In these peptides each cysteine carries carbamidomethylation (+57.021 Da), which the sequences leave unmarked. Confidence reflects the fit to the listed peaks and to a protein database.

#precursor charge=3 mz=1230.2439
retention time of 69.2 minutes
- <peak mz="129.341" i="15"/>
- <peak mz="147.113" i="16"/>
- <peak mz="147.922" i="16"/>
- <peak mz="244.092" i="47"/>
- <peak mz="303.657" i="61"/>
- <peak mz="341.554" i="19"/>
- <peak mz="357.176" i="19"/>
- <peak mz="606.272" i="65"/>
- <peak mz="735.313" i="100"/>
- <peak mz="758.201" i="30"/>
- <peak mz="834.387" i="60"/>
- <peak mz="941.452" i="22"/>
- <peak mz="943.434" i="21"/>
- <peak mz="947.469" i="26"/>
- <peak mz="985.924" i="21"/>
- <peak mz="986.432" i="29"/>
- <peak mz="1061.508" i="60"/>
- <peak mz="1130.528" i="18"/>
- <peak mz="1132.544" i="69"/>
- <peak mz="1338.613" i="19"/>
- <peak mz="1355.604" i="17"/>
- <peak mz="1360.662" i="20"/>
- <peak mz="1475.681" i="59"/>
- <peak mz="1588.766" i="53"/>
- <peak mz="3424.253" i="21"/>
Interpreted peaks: y1 +K = 147.113; y5 = 606.272; y6 +E = 735.313; y7 +V = 834.387; y8 +L = 947.469; y9 +N = 1061.508; y10 +A = 1132.544; y12 +DL = 1360.662; y13 +D = 1475.681; y14 +I = 1588.766; b10 = 1130.528; b8-18 = 941.452; b17-17^2+ = 985.924; int(NE) = 244.092; int(NEL) = 357.176; b17-17^2+ 13C = 986.432
Top hit: QKQM[Oxidation]GQEIGNELDEQNEIIDDLANLVENTDEK, high
Calculated mass: 3687.7058 Da | Error: +1.1 ppm | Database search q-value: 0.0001 | Taxon: Homo sapiens

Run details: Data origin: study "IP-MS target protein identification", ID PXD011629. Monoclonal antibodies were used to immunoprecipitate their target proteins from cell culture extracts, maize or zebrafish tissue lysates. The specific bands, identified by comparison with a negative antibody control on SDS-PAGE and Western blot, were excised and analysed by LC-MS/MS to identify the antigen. The sample: material: SDS-PAGE gel band of immunoprecipitate; treatment: immunoprecipitation with monoclonal antibody; extract: antibody pull-down, in-gel digest. Proteins were digested with trypsin. Fragmentation: HCD.